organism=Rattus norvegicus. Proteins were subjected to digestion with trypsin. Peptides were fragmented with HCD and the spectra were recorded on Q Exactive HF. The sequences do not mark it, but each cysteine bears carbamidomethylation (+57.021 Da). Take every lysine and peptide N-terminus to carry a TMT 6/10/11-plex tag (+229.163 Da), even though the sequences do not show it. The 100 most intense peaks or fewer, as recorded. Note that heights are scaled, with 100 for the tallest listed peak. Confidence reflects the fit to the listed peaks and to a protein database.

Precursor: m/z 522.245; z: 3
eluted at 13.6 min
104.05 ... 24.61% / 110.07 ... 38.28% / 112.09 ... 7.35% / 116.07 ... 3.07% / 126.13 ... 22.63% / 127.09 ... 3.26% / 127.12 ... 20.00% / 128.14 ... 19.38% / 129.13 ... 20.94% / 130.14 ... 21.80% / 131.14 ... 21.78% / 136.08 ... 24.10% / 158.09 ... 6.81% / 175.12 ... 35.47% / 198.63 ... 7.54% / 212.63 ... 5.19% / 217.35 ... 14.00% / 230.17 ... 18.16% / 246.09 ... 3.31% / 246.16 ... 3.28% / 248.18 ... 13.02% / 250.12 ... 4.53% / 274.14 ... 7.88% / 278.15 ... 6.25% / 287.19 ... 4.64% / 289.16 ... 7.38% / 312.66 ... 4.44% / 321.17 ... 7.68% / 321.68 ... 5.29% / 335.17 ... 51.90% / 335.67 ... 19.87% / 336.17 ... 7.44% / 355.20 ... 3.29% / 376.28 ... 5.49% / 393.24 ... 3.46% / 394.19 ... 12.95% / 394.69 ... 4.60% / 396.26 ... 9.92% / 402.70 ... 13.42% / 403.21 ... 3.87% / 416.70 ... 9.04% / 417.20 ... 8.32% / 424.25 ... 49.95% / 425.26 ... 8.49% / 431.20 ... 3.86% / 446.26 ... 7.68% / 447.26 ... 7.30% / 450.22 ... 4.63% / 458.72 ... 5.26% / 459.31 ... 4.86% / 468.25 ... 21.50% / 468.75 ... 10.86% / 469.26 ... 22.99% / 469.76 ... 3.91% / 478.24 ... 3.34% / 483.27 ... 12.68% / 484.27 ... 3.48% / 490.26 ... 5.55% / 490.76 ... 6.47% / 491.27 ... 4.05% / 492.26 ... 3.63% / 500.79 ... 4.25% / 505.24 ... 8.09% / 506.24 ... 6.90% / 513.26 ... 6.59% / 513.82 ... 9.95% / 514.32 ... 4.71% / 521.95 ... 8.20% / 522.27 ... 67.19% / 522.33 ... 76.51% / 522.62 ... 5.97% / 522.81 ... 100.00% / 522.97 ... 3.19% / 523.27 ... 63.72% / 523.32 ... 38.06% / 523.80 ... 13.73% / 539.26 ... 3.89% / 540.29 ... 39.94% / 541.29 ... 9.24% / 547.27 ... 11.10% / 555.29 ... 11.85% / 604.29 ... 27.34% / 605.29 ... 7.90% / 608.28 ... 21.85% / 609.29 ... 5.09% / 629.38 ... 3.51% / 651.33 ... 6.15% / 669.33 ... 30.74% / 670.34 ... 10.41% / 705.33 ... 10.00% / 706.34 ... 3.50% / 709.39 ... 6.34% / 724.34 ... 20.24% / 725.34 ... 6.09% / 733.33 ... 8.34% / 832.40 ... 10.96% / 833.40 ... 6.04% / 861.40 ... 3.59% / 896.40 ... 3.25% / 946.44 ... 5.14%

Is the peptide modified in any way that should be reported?
Yes, as follows: oxidation on M10.

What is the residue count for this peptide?
12 residues long.

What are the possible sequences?
GHMNYEGPGM[+15.9949]AR
Posterior probability: 99%

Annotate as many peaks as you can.
  175.12 y(1)
  246.16 y(2)
  450.22 y(4)
  547.27 y(5)
  274.14 y(5)^2
  604.29 y(6)
  733.33 y(7)
  896.40 y(8)
  287.19 b(1)
  424.25 b(2)
  212.63 b(2)^2
  555.29 b(3)
  278.15 b(3)^2
  669.33 b(4)
  335.17 b(4)^2
  832.40 b(5)
  416.70 b(5)^2
  158.09 y(1)-17
  483.27 y(5)-64
  540.29 y(6)-64
  946.44 y(9)-64
  651.33 b(4)-18
  396.26 a(2)
  246.09 MN internal
  104.05 immonium M
  110.07 immonium H
  112.09 immonium R-17
  136.08 immonium Y
  230.17 tag ion
  126.13 reporter ion
  127.12 reporter ion
  128.14 reporter ion
  129.13 reporter ion
  130.14 reporter ion
  131.14 reporter ion
  335.67 b(4)^2 13C
  336.17 b(4)^2 13C2
  417.20 b(5)^2 13C
  425.26 b(2) 13C
  484.27 y(5)-64 13C
  541.29 y(6)-64 13C
  605.29 y(6) 13C
  670.34 b(4) 13C
  833.40 b(5) 13C

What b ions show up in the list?
b1, b2, b3, b4 and b5.

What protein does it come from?
Serine/threonine-protein kinase WNK1 (Wnk1, Q9JIH7), residues 2016 to 2027 (other genes whose proteins hold it: 1).